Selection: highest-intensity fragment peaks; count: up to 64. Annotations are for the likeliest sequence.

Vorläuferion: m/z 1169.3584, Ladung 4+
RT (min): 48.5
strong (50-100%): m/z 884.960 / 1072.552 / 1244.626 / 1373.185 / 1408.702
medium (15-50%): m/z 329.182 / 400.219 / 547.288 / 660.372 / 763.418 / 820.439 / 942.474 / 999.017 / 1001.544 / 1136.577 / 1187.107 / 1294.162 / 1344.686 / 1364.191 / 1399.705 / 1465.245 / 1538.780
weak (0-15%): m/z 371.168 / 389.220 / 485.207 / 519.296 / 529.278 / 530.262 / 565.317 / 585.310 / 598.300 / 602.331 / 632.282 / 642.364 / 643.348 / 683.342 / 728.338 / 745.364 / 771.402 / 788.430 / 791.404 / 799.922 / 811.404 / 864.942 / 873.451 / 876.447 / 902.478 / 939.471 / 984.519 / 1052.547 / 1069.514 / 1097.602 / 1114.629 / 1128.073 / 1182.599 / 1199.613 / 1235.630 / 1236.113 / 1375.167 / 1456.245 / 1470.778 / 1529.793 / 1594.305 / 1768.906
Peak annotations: y5 = 585.310, y9^2+ = 565.317, y12^2+ +PE[Carbamidomethyl]L = 763.418, y13^2+ +N = 820.439, y14 +E = 1768.906, y14^2+ = 884.960, y15^2+ +D = 942.474, y16^2+ +I = 999.017, y17^2+ +F = 1072.552, y18^2+ +Q = 1136.577, y19^2+ +T = 1187.107, y20^2+ +D = 1244.626, y21^2+ +V = 1294.162, y22^2+ +T = 1344.686, y23^2+ +G = 1373.185, y24^2+ +A = 1408.702, y24^3+ = 939.471, y25^2+ +L = 1465.245, y26^2+ +F = 1538.780, b3 +TNI = 329.182, b4 +A = 400.219, b5 +F = 547.288, b6 +L = 660.372, b7 +Q = 788.430, b8 +N = 902.478, b9 +V = 1001.544, b10 +L = 1114.629, b13 +NNQ = 1470.778, y14-NH3^2+ = 876.447, y18-NH3^2+ = 1128.073, y20-NH3^2+ = 1236.113, y23-H2O^2+ = 1364.191, y24-H2O^2+ = 1399.705, y25-H2O^2+ = 1456.245, y27-NH3^2+ = 1594.305, b5-H2O = 529.278, b5-NH3 = 530.262, b6-H2O = 642.364, b6-NH3 = 643.348, b7-NH3 = 771.402, b9-NH3 = 984.519, b10-NH3 = 1097.602, a5 = 519.296, internal NQQ = 371.168, internal FLQ = 389.220
Peptide: TNIAFLQNVLNNQQFLAGTVDTQFIDENPE[Carbamidomethyl]LFQLRPAQNR 40%; other 60%
Measured neutral mass: 4673.404 Da

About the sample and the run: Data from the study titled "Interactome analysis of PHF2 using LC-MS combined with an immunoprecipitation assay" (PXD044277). Origin (species): Homo sapiens. The sample: strain: HepG2; material: cells; genotype: overexpression of Flag/SBP-tagged PHF2; extract: streptavidin affinity pull-down; treatment: bait: Flag/SBP-PHF2. Digested with trypsin. These are HCD spectra acquired on Q Exactive.